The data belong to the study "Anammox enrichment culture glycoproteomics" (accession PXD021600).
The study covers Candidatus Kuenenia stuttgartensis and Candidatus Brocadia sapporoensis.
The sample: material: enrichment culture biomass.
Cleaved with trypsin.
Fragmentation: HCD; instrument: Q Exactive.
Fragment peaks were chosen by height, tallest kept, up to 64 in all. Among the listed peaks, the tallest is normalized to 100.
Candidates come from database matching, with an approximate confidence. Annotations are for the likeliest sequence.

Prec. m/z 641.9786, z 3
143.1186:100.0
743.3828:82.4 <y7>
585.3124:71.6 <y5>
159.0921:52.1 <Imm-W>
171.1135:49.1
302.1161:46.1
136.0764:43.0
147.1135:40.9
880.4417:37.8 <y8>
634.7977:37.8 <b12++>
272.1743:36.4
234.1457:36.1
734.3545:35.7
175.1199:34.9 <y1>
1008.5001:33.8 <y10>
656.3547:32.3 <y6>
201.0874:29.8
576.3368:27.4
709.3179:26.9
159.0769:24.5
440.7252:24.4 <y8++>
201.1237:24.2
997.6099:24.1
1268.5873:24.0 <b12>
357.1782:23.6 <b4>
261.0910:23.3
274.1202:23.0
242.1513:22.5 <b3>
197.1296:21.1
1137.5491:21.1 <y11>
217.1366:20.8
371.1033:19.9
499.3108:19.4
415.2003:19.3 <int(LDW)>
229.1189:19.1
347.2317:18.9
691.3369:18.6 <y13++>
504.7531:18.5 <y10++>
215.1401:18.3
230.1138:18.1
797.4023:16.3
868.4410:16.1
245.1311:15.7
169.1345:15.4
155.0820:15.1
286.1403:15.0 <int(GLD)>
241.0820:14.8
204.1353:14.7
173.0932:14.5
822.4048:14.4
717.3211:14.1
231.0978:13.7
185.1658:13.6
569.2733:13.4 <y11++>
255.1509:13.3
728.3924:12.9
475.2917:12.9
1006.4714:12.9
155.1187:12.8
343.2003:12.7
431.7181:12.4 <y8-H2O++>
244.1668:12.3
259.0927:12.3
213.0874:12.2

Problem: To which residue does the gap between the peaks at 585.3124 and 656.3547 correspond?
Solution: The separation is 71.0423, consistent with alanine (A) at residue mass 71.0371.

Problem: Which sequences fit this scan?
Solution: AGLDWIMEGAHSAPQANR (0.99)